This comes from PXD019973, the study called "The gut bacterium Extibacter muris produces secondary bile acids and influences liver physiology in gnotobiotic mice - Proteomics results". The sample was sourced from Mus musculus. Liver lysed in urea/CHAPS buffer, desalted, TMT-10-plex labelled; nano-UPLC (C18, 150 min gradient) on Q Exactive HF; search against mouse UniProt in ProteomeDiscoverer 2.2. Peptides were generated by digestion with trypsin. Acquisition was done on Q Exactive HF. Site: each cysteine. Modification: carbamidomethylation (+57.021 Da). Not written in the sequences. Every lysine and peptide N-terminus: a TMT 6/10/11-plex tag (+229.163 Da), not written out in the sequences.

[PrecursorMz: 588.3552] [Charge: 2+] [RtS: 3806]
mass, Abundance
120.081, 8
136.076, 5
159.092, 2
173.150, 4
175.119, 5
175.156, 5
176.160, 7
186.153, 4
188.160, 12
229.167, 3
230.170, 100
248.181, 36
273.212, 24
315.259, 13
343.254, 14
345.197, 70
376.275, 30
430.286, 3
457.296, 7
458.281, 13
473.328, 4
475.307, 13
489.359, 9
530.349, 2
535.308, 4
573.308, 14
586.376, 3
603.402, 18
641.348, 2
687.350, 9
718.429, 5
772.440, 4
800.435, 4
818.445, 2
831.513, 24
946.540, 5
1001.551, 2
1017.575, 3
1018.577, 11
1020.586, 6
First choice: N[+0.9840]LDGGLK (prob. 0.65)
Peaks accounted for: {"intact tag": 230.170, "b1": 345.197, "y1": 376.275, "a2": 430.286, "b2": 458.281, "y2": 489.359, "b3": 573.308, "y4-17": 586.376, "y4": 603.402, "b5": 687.350, "y5": 718.429, "a6": 772.440, "b6": 800.435, "y6": 831.513}